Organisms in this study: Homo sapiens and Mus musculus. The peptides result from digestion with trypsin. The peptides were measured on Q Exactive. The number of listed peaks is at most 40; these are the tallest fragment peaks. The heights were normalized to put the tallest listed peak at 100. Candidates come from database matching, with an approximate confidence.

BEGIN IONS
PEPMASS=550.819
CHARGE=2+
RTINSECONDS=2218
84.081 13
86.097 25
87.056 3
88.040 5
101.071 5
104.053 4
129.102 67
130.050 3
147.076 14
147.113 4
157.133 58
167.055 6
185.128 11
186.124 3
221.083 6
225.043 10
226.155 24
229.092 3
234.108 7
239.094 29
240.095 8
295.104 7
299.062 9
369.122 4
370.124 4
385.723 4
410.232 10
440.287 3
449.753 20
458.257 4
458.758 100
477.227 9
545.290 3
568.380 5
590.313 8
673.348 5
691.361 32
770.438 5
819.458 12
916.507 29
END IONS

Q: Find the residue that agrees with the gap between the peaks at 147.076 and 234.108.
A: Gap 87.032: serine (S), residue mass 87.032.

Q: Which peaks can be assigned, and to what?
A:
m/z 147.076: y1
m/z 234.108: y2
m/z 477.227: y4
m/z 590.313: y5
m/z 691.361: y6
m/z 819.458: y7
m/z 410.232: y7(2+)
m/z 916.507: y8
m/z 458.758: y8(2+)
m/z 185.128: b2
m/z 130.050: y1-NH3
m/z 673.348: y6-H2O
m/z 449.753: y8-H2O(2+)
m/z 157.133: a2
m/z 226.155: int(PK)
m/z 440.287: int(IPKT)
m/z 458.257: int(TLKD)
m/z 568.380: int(PKTLK)
m/z 84.081: imm K-NH3
m/z 86.097: imm L/I
m/z 88.040: imm D
m/z 101.071: imm Q

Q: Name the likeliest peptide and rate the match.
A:
#1 AIPKTLKDSQ (confidence 99%)

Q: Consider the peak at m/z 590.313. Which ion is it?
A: What appears at m/z 590.313 is y5, namely the last 5 residues (LKDSQ), charge 1+.